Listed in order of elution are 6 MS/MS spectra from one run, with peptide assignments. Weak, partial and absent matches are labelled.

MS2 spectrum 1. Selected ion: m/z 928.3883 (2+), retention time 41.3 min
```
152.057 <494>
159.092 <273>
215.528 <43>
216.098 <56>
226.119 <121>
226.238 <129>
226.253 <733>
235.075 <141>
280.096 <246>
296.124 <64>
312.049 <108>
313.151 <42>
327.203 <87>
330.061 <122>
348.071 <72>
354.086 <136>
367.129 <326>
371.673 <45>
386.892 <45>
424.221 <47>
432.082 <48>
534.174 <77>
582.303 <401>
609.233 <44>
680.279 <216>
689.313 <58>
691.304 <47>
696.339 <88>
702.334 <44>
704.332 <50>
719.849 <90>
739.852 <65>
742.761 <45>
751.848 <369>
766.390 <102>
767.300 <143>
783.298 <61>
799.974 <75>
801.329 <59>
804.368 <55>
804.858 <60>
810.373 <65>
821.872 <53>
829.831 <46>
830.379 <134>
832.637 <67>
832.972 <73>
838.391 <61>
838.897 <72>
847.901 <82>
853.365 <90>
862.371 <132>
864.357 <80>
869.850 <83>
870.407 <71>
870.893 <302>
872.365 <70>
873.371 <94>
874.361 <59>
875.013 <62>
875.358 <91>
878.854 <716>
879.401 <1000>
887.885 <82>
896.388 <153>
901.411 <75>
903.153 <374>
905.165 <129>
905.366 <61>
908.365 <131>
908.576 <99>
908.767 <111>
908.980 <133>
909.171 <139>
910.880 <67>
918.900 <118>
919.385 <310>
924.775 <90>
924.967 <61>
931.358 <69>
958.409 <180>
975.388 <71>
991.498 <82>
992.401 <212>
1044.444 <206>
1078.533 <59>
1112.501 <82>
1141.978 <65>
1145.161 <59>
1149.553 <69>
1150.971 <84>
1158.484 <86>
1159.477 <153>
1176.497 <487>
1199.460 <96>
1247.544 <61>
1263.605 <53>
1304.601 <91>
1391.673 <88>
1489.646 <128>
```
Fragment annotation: 280.096 y(2), 367.129 y(3), 609.233 y(5), 767.300 y(7), 992.401 y(9), 1304.601 y(12), 751.848 y(14)++, 354.086 b(2), 680.279 b(5), 864.357 b(7), 1176.497 b(10), 1247.544 b(11), 1489.646 b(13), 862.371 b(15)++, 216.098 y(2)-CH4SO, 975.388 y(9)-NH3, 1112.501 y(11)-CH4SO, 719.849 y(14)-CH4SO++, 534.174 b(4)-H2O, 582.303 b(5)-H3PO4, 766.390 b(7)-H3PO4, 991.498 b(9)-H3PO4, 1078.533 b(10)-H3PO4, 1158.484 b(10)-H2O, 1159.477 b(10)-NH3, 1263.605 b(12)-H3PO4, 1391.673 b(13)-H3PO4, 696.339 b(13)-H3PO4++, 739.852 b(14)-H3PO4++, 853.365 b(15)-H2O++, 879.401 prec-H3PO4++, 896.388 prec-CH4SO++, 919.385 prec-H2O++, 226.119 internal-PQ, 235.075 internal-SM[Oxidation], 313.151 internal-SPQ, 327.203 internal-PTK, 159.092 W immonium
Suggested sequence: WS[Phospho]PTKPSPQSANQSM[Oxidation]N
Reliability: very high
Mods: phosphorylation on S2 and oxidation on M15; Molecular formula: C74H115N22O30PS; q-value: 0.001; Specificity: one end was not made by the enzyme

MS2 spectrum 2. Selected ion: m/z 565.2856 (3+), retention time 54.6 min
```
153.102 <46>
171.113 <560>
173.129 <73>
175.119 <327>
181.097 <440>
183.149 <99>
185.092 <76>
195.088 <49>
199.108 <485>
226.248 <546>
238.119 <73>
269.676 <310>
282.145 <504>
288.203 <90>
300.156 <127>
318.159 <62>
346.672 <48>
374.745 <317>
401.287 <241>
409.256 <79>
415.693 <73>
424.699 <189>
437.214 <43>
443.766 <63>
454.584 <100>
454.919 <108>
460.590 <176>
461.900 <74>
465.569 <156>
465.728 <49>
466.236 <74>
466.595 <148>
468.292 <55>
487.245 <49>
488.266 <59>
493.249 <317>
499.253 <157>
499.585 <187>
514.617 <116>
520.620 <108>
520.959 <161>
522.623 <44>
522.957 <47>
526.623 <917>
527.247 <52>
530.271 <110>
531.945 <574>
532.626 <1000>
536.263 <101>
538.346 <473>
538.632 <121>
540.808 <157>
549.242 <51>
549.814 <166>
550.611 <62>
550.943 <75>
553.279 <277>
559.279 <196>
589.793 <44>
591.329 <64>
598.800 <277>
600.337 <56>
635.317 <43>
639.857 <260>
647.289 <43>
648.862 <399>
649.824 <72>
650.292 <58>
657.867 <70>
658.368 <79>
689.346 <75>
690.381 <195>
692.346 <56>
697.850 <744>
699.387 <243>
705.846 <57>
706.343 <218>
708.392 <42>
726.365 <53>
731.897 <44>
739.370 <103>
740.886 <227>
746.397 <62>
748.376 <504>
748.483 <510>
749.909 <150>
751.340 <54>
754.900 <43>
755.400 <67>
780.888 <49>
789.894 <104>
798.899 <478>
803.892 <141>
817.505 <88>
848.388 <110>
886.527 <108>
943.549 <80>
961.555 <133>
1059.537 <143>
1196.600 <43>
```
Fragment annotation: 175.119 y(1), 288.203 y(2), 401.287 y(3), 538.346 y(4), 269.676 y(4)++, 748.483 y(6), 374.745 y(6)++, 1059.537 y(9), 530.271 y(9)++, 1196.600 y(10), 598.800 y(10)++, 697.850 y(12)++, 465.569 y(12)+++, 748.376 y(13)++, 499.253 y(13)+++, 798.899 y(14)++, 199.108 b(2), 300.156 b(3), 635.317 b(6), 318.159 b(6)++, 346.672 b(7)++, 647.289 b(12)++, 817.505 y(7)-H3PO4, 409.256 y(7)-H3PO4++, 493.249 y(8)-NH3++, 961.555 y(9)-H3PO4, 549.814 y(10)-H3PO4++, 589.793 y(10)-H2O++, 600.337 y(11)-H3PO4++, 648.862 y(12)-H3PO4++, 699.387 y(13)-H3PO4++, 739.370 y(13)-H2O++, 749.909 y(14)-H3PO4++, 789.894 y(14)-H2O++, 181.097 b(2)-H2O, 282.145 b(3)-H2O, 848.388 b(9)-H3PO4, 424.699 b(9)-H3PO4++, 171.113 a(2), 532.626 prec-H3PO4+++, 559.279 prec-H2O+++, 195.088 internal-HG, 437.214 internal-TPTH, 499.585 y(13)+++ 13C
Suggested sequence: PTTPTHGSS[Phospho]PIHLLR
Reliability: very high
Mods: phosphorylation on S9; Molecular formula: C71H117N22O24P

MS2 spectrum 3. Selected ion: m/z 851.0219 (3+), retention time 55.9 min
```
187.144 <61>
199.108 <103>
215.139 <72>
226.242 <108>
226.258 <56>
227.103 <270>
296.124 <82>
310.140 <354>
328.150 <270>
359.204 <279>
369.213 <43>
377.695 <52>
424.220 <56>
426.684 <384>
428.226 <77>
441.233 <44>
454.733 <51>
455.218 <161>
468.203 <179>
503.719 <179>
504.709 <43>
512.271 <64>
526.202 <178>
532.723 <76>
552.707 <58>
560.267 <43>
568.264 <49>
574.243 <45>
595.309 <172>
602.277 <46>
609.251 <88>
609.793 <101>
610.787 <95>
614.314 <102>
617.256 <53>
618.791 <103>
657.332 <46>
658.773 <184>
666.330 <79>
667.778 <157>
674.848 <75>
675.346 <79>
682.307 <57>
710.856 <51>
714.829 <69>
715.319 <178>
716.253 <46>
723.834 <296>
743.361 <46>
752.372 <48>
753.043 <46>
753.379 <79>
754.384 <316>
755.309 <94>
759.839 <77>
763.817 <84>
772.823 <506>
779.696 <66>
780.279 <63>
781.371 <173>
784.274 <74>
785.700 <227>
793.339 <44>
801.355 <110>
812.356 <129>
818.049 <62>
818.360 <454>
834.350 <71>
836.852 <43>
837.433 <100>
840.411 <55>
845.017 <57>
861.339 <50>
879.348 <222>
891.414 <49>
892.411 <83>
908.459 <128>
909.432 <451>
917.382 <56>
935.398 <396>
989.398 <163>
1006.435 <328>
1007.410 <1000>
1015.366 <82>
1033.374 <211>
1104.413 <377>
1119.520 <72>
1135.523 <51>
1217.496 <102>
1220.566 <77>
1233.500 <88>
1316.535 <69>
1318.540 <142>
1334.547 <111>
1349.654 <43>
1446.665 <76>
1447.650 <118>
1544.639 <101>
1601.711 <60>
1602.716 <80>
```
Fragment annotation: 359.204 y(3), 526.202 y(4), 755.309 y(6), 426.684 y(7)++, 1033.374 y(8), 1104.413 y(9), 552.707 y(9)++, 1217.496 y(10), 609.251 y(10)++, 1318.540 y(11), 1544.639 y(13), 772.823 y(13)++, 836.852 y(14)++, 780.279 b(6), 879.348 b(7), 1007.410 b(8), 1233.500 b(10), 617.256 b(10)++, 1334.547 b(11), 667.778 b(11)++, 759.839 b(13)++, 428.226 y(4)-H3PO4, 657.332 y(6)-H3PO4, 754.384 y(7)-H3PO4, 834.350 y(7)-H2O, 377.695 y(7)-H3PO4++, 935.398 y(8)-H3PO4, 1015.366 y(8)-H2O, 468.203 y(8)-H3PO4++, 1006.435 y(9)-H3PO4, 503.719 y(9)-H3PO4++, 1119.520 y(10)-H3PO4, 560.267 y(10)-H3PO4++, 1220.566 y(11)-H3PO4, 610.787 y(11)-H3PO4++, 1446.665 y(13)-H3PO4, 723.834 y(13)-H3PO4++, 763.817 y(13)-H2O++, 296.124 b(3)-H3PO4, 424.220 b(4)-H3PO4, 682.307 b(6)-H3PO4, 781.371 b(7)-H3PO4, 861.339 b(7)-H2O, 909.432 b(8)-H3PO4, 989.398 b(8)-H2O, 455.218 b(8)-H3PO4++, 1135.523 b(10)-H3PO4, 568.264 b(10)-H3PO4++, 1316.535 b(11)-H2O, 618.791 b(11)-H3PO4++, 658.773 b(11)-H2O++, 1349.654 b(12)-H3PO4, 715.319 b(12)-H2O++, 710.856 b(13)-H3PO4++, 1601.711 b(14)-H3PO4, 801.355 b(14)-H3PO4++, 818.360 prec-H3PO4+++, 845.017 prec-H2O+++, 187.144 internal-TL-CO, 199.108 internal-PT, 215.139 internal-TL, 227.103 internal-PE, 310.140 internal-PET-H2O, 328.150 internal-PET, 441.233 internal-PETL, 512.271 internal-PETLA, 1602.716 b(14)-H3PO4 13C
Suggested sequence: S[Phospho]PEKEEVQPETLAT[Phospho]PTQS[Phospho]PSR
Reliability: high
Mods: phosphorylation on S1, phosphorylation on T14 and phosphorylation on S18; Molecular formula: C97H162N27O47P3; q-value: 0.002

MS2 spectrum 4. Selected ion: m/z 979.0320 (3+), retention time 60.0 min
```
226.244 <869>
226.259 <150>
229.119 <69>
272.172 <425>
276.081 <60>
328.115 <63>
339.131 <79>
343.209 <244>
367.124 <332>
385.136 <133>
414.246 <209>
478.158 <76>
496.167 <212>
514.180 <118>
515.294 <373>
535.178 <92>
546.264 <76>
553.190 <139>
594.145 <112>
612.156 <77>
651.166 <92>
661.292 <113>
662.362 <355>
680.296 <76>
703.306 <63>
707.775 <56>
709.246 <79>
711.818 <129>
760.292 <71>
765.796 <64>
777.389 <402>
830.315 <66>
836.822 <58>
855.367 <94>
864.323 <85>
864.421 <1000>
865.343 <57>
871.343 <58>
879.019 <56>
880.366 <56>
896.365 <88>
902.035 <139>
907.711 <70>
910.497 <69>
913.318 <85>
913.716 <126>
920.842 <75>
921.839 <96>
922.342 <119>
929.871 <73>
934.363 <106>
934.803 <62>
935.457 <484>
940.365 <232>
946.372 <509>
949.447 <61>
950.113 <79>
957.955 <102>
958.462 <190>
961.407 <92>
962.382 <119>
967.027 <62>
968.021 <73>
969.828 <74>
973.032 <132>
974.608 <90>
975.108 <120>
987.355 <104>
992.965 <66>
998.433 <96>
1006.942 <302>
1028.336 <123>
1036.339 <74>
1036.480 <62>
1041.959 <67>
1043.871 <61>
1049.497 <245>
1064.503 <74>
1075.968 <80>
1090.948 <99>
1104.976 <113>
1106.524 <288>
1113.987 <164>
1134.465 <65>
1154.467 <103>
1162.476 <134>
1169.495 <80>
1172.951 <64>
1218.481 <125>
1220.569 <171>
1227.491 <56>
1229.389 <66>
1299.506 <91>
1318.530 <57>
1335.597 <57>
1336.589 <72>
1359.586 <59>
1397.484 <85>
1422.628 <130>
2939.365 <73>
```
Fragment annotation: 272.172 y(2), 343.209 y(3), 414.246 y(4), 515.294 y(5), 662.362 y(6), 777.389 y(7), 864.421 y(8), 935.457 y(9), 1049.497 y(10), 1106.524 y(11), 1220.569 y(12), 1335.597 y(13), 1422.628 y(14), 711.818 y(14)++, 880.366 y(17)++, 1006.942 y(19)++, 1162.476 y(22)++, 612.156 b(5), 1036.339 b(19)++, 703.306 y(14)-NH3++, 957.955 y(19)-H3PO4++, 998.433 y(19)-NH3++, 1218.481 y(23)-NH3++, 385.136 b(4)-H3PO4, 514.180 b(5)-H3PO4, 594.145 b(5)-H2O, 651.166 b(6)-H2O, 1229.389 b(11)-H2O, 987.355 b(19)-H3PO4++, 946.372 prec-H3PO4+++, 973.032 prec-H2O+++, 958.462 y(19)-H3PO4++ 13C, 1336.589 y(13) 13C
Suggested sequence: EGS[Phospho]EEGSS[Phospho]PRAS[Phospho]VSDNGNASDFTAAPR
Reliability: high
Mods: phosphorylation on S3, phosphorylation on S8 and phosphorylation on S12; Molecular formula: C107H170N35O56P3; Protein match: Vesicle-associated protein 1-2 (PVA12, Q9SHC8)

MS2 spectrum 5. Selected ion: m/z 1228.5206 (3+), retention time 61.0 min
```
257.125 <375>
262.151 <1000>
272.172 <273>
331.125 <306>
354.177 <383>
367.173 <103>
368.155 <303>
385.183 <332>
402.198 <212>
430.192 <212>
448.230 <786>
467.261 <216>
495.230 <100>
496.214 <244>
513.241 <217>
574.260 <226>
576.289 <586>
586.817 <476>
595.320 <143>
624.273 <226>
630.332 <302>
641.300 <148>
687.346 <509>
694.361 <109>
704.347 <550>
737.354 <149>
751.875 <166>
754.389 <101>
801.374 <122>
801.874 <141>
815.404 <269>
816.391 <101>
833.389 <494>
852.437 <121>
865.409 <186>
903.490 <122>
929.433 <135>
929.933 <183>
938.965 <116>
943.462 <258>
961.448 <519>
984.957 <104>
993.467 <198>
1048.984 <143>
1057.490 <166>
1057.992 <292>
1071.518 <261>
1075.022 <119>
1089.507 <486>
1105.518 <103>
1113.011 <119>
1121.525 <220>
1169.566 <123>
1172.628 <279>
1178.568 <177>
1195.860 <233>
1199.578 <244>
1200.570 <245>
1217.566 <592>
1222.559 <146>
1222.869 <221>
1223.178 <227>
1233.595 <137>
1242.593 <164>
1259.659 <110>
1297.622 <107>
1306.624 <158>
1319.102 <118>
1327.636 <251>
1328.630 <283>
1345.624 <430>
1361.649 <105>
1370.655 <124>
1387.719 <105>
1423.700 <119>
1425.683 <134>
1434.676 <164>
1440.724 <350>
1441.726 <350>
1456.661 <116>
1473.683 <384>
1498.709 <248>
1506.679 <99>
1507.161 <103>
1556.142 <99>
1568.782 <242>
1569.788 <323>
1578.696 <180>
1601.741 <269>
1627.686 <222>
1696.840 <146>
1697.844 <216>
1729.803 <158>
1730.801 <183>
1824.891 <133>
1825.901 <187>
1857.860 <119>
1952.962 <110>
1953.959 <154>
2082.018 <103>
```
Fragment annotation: 272.172 y(2), 903.490 y(8), 1172.628 y(11), 586.817 y(11)++, 1259.659 y(12), 630.332 y(12)++, 1387.719 y(13), 694.361 y(13)++, 751.875 y(14)++, 938.965 y(18)++, 1075.022 y(21)++, 1627.686 y(32)++, 331.125 b(4), 430.192 b(5), 1506.679 y(30)-H3PO4++, 1578.696 y(32)-H3PO4++, 402.198 a(5), 1195.860 prec-H3PO4+++
Suggested sequence: SDAGVGSGS[Phospho]YSGGEEDGSQSSSLDQSPATSSESLKPR
Reliability: low
Not ruled out: SDAGVGSGSYS[Phospho]GGEEDGSQSSSLDQSPATSSESLKPR (very low); SDAGVGS[Phospho]GSYSGGEEDGSQSSSLDQSPATSSESLKPR (very low)

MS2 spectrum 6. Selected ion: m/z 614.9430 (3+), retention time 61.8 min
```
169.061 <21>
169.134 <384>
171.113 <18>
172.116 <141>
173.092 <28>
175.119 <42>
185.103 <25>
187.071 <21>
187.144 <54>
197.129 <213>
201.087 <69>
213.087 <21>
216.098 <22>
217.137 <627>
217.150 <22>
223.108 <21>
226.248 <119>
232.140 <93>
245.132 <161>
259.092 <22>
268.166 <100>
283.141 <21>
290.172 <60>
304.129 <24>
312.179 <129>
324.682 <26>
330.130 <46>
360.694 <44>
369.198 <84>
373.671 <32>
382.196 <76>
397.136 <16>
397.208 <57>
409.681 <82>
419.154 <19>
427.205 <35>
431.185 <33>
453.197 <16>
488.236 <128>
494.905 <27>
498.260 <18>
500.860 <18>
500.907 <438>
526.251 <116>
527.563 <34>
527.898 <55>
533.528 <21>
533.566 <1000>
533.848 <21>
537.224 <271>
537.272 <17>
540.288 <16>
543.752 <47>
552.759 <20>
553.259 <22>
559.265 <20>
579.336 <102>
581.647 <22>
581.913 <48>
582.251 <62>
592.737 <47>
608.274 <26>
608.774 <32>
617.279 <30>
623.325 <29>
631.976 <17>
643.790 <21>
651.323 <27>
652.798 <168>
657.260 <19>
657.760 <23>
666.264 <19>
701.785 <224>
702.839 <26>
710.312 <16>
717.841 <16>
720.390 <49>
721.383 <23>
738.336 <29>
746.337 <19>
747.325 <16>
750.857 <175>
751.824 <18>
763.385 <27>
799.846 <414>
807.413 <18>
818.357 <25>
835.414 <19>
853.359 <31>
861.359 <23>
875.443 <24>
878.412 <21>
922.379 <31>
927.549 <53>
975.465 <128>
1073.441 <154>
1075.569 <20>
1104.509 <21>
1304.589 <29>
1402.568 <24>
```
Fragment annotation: 175.119 y(1), 232.140 y(2), 369.198 y(3), 185.103 y(3)++, 579.336 y(5), 290.172 y(5)++, 746.337 y(6), 373.671 y(6)++, 861.359 y(7), 431.185 y(7)++, 1073.441 y(9), 537.224 y(9)++, 666.264 y(11)++, 1402.568 y(12), 701.785 y(12)++, 799.846 y(14)++, 533.566 y(14)+++, 245.132 b(2), 324.682 y(6)-H3PO4++, 763.385 y(7)-H3PO4, 382.196 y(7)-H3PO4++, 878.412 y(8)-H3PO4, 975.465 y(9)-H3PO4, 488.236 y(9)-H3PO4++, 1104.509 y(10)-H3PO4, 552.759 y(10)-H3PO4++, 592.737 y(10)-H2O++, 617.279 y(11)-H3PO4++, 657.260 y(11)-H2O++, 657.760 y(11)-NH3++, 1304.589 y(12)-H3PO4, 652.798 y(12)-H3PO4++, 750.857 y(14)-H3PO4++, 623.325 b(6)-H2O, 217.137 a(2), 169.134 internal-PV-CO, 171.113 internal-VA, 173.092 internal-AE-CO, 197.129 internal-PV, 201.087 internal-AE, 213.087 internal-PD, 259.092 internal-EE, 268.166 internal-PVA, 330.130 internal-AEE, 397.208 internal-PVAE, 526.251 internal-PVAEE, 553.259 y(10)-H3PO4++ 13C
Suggested sequence: MIPVAEEPDDS[Phospho]PIHGR
Reliability: very high
Mods: phosphorylation on S11; Molecular formula: C75H120N21O29PS; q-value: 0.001; Specificity: one end was not made by the enzyme

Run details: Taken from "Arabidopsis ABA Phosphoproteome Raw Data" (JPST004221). organism=Arabidopsis thaliana. Phosphopeptides enriched by HAMMOC (hydroxy acid-modified metal oxide chromatography); label-free quantification by data-dependent acquisition on a Q Exactive. Conditions of this sample: strain: Col-0; genotype: wild type; material: root; treatment: abscisic acid (ABA); dose: 50 µM; time: 0 min; extract: phosphopeptide enrichment (HAMMOC). Proteins were subjected to digestion with trypsin. Tandem mass spectra were obtained on Q Exactive by means of HCD fragmentation.